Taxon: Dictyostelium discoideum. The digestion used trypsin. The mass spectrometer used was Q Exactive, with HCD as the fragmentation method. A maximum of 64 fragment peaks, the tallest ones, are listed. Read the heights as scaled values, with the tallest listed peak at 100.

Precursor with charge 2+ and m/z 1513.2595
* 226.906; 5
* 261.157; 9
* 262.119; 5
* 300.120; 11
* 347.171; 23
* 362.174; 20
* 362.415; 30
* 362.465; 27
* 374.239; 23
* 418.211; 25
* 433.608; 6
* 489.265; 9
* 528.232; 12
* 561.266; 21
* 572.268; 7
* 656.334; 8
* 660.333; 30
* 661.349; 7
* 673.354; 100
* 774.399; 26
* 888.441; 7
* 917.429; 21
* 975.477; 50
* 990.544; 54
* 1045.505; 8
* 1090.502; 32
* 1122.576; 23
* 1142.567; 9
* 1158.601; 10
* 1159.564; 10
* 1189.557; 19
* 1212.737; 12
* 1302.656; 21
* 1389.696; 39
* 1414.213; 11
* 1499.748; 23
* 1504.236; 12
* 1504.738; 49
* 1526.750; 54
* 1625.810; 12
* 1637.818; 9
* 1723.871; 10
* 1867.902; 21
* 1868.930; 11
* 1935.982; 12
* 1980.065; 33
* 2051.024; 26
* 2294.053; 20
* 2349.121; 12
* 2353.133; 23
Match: AQFAE[Methyl]VQEQLNQVHSLVDSNTPSDLNK
Match probability: 0.90
Molecular formula: C129H205N37O47 | Error: +8.5 ppm | Intensity explained: 72% | Bond coverage: 20 of 26 | From protein: PH domain-containing protein DDB_G0275795 (DDB_G0275795, Q1ZXL0) | Residues: 6-32 | Measured neutral mass: 3024.504 Da
What each peak is:
261.157 → y2
374.239 → y3
489.265 → y4
673.354 → y6
774.399 → y7
888.441 → y8
975.477 → y9
1090.502 → y10
1189.557 → y11
1302.656 → y12
1389.696 → y13
1526.750 → y14
1625.810 → y15
1867.902 → y17
347.171 → b3
418.211 → b4
561.266 → b5
660.333 → b6
917.429 → b8
1045.505 → b9
1158.601 → b10
1499.748 → b13
1723.871 → b15
1935.982 → b17
2051.024 → b18
2353.133 → b21
656.334 → y6-NH3
2349.121 → y21-NH3
1504.236 → precursor-H2O^2
1504.738 → precursor-NH3^2
300.120 → internal-PSD
362.174 → internal-FAE[Methyl]